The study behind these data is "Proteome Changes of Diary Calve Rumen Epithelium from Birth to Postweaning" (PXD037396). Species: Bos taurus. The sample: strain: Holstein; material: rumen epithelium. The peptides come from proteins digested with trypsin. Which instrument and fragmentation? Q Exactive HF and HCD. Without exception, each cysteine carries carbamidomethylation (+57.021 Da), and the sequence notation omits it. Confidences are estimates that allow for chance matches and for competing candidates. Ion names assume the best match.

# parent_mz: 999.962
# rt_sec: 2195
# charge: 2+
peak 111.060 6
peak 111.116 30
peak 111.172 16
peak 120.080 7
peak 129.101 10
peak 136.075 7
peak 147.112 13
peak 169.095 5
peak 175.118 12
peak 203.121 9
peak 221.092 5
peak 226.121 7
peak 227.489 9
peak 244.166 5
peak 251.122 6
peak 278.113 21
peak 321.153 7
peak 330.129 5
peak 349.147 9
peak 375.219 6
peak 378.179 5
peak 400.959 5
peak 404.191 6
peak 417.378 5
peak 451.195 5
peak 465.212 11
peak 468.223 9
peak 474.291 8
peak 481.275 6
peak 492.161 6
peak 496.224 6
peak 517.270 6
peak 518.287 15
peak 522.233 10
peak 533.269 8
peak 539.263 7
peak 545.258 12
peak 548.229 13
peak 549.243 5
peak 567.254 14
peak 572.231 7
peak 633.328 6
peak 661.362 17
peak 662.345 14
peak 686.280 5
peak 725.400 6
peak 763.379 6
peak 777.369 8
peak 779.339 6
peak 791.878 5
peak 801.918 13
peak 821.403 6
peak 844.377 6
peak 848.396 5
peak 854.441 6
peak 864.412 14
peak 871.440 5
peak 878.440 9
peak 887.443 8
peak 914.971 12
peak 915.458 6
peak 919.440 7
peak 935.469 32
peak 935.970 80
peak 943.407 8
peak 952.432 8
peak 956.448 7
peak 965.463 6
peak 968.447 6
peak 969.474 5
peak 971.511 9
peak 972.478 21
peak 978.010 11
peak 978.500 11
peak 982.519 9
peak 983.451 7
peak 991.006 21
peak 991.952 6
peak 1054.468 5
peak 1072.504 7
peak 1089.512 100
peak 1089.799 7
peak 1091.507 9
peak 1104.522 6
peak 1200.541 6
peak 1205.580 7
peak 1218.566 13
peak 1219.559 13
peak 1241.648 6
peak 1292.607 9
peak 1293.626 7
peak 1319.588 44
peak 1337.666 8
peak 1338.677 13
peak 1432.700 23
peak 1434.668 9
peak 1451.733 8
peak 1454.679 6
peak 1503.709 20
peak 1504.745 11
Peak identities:
ion	m/z
y1	147.112
y3	375.219
y4	474.291
y8	919.440
y10	1104.522
y11	1205.580
y12	1292.607
b3	378.179
y1-18	129.101
a2	251.122
imm F	120.080
Peptide: MFVEEASTGQECGVVLDK - high, 90%
Modifications: only the fixed ones | Molecular formula: C84H135N21O31S2 | Theoretical neutral mass: 1997.9074 Da | Intensity explained: 8% | Bond coverage: 8 of 17 | Observed mass: 1997.909 Da